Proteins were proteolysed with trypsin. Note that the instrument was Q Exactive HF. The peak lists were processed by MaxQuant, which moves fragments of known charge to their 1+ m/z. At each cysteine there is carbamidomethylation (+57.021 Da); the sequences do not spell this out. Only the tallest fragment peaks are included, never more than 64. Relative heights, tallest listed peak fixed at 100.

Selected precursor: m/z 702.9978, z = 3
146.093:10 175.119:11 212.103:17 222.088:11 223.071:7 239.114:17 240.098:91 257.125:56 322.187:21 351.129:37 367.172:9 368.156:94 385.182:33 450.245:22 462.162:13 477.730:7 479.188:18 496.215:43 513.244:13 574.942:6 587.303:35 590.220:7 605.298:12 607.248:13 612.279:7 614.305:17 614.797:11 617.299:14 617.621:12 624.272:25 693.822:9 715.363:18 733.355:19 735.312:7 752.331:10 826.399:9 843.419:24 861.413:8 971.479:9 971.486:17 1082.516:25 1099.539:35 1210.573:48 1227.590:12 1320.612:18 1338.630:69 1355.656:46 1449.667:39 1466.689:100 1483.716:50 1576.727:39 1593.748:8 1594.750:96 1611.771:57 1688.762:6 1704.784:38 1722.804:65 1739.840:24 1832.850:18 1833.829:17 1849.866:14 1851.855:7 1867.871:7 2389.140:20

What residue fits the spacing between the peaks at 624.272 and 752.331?
A gap of 128.059 fits glutamine (Q), residue mass 128.059.

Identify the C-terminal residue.
Arginine (R).

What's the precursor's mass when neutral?
It comes to 2105.972 Da, via (m/z − 1.00728) × 3.

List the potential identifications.
[Gln->pyro-Glu]-QQQQQQQQQQQQHQFR
Conf.: very strong, 99%

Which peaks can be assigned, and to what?
175.12	y1
212.10	a2
222.09	b2-H2O
223.07	b2-NH3
240.10	b2
257.13	int QQ
322.19	y2
351.13	b3-NH3
368.16	b3
385.18	int QQQ
450.25	y3
477.73	y7-NH3^2+
479.19	b4-NH3
496.22	b4
513.24	int QQQQ
587.30	y4
607.25	b5-NH3
614.31	y9^2+
624.27	b5
715.36	y5
735.31	b6-NH3
752.33	b6
826.40	y6-NH3
843.42	y6
971.48	y7
1082.52	y8-NH3
1099.54	y8
1210.57	y9-NH3
1227.59	y9
1338.63	y10-NH3
1355.66	y10
1466.69	y11-NH3
1483.72	y11
1594.75	y12-NH3
1611.77	y12
1722.80	y13-NH3
1739.84	y13